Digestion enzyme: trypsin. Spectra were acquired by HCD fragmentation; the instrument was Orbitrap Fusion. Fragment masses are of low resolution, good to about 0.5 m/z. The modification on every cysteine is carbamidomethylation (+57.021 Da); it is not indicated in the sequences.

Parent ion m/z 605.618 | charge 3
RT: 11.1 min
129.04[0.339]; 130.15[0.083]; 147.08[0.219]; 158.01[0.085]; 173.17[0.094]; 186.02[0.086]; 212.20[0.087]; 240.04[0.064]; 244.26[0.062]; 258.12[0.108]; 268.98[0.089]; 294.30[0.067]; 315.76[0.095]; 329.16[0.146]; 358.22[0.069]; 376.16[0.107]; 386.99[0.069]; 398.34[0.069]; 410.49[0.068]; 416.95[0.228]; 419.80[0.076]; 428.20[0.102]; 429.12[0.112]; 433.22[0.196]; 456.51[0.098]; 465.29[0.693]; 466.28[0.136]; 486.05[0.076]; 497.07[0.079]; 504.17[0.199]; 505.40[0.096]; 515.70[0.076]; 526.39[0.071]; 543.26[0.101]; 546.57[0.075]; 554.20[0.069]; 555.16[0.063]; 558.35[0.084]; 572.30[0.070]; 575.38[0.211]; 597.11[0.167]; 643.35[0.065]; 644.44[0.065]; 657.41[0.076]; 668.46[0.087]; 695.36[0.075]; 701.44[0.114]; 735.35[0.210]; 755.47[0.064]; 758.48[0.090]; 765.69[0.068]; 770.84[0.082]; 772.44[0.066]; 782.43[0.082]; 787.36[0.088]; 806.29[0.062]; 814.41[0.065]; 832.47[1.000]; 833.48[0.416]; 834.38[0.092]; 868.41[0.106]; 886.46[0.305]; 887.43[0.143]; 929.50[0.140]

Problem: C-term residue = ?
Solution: K, that is, lysine.

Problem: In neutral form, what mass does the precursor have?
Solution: With 1.00728 as the proton mass, (m/z − 1.00728) × 3 = 1813.832 Da.

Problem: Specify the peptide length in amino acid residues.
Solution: Residue count: 19.

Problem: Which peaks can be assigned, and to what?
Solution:
147.08 y1
376.16 y4
433.22 y5
504.17 y6
575.38 y7
735.35 y8
832.47 y9
416.95 y9(2+)
929.50 y10
465.29 y10(2+)
186.02 b2
429.12 b4
657.41 b6
329.16 b6(2+)
772.44 b7
886.46 b9
129.04 y1-18
358.22 y4-18
814.41 y9-18
868.41 b9-18
158.01 a2 or b3(2+)
558.35 b5 or y7-17
833.48 y9 M+1
887.43 b9 M+1

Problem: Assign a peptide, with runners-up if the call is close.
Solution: NAKDEVDGGPPCAAGGTAK - very strong, 99%

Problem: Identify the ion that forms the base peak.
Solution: m/z 832.47 is due to y9, that is, the last 9 residues (PCAAGGTAK), charge 1+.

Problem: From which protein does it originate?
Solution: Cell cycle control protein (TMEM30A, A0A8D1F655), residues 6 to 24.